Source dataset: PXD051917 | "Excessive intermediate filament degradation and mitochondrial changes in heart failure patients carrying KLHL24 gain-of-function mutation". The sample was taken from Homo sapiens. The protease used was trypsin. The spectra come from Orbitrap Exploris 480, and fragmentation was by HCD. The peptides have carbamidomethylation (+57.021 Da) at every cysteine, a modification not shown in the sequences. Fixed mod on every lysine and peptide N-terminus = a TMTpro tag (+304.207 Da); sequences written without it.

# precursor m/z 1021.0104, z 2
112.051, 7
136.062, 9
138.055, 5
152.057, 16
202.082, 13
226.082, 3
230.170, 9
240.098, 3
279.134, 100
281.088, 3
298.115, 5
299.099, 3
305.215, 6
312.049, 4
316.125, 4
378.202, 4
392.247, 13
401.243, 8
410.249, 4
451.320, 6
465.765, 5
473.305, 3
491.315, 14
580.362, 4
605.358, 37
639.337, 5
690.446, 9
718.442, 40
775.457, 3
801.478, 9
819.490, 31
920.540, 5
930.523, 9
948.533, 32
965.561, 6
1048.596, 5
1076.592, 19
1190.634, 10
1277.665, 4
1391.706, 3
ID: SVNLTEQNSNNSAVPY
Chance of being right: 99%
Modified residues: only the fixed ones
Elemental formula: C80[13C]7H138N22[15N]2O32
Error: -1.1 ppm
Matched intensity: 78%
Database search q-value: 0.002
From protein: Supervillin (SVIL, O95425)
Residues: 1425-1440
Peaks accounted for:
- 202.082: internal-NS
- 279.134: y2
- 298.115: internal-NSN-H2O
- 305.215: whole tag
- 316.125: internal-NSN
- 378.202: y3
- 392.247: b1
- 473.305: b2-H2O
- 491.315: b2
- 605.358: b3
- 690.446: a4
- 718.442: b4
- 801.478: b5-H2O
- 819.490: b5
- 920.540: a6
- 930.523: b6-H2O
- 948.533: b6
- 1048.596: a7
- 1076.592: b7
- 1190.634: b8
- 1277.665: b9
- 1391.706: b10